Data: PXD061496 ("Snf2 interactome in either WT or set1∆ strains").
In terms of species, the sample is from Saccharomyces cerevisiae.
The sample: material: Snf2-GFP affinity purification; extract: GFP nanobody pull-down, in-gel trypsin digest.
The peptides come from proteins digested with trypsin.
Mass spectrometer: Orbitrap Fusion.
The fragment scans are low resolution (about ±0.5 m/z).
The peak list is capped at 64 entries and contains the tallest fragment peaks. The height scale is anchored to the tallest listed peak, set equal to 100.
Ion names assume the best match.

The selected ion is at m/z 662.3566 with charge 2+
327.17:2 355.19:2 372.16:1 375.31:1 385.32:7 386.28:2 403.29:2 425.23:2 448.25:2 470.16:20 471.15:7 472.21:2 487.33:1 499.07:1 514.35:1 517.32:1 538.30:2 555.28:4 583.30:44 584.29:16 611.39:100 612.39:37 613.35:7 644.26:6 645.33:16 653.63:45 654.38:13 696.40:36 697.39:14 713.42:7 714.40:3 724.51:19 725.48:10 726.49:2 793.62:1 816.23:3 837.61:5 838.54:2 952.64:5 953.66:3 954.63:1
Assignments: 385.32 is y3 +PIR | 514.35 is y4 +E | 611.39 is y5 +P | 724.51 is y6 +L | 837.61 is y7 +L | 952.64 is y8 +D | 713.42 is b5 | 470.16 is b3-NH3 | 583.30 is b4-NH3 | 696.40 is b5-NH3 | 653.63 is parent-H2O 2+ | 386.28 is y3 13C | 471.15 is b3-NH3 13C | 584.29 is b4-NH3 13C | 612.39 is y5 13C | 697.39 is b5-NH3 13C | 714.40 is b5 13C | 725.48 is y6 13C | 838.54 is y7 13C | 953.66 is y8 13C
Match: [Carbamidomethyl]-QWDLLPEPIR
ID confidence: leaning
Not ruled out: none
Measured neutral mass: 1322.699 Da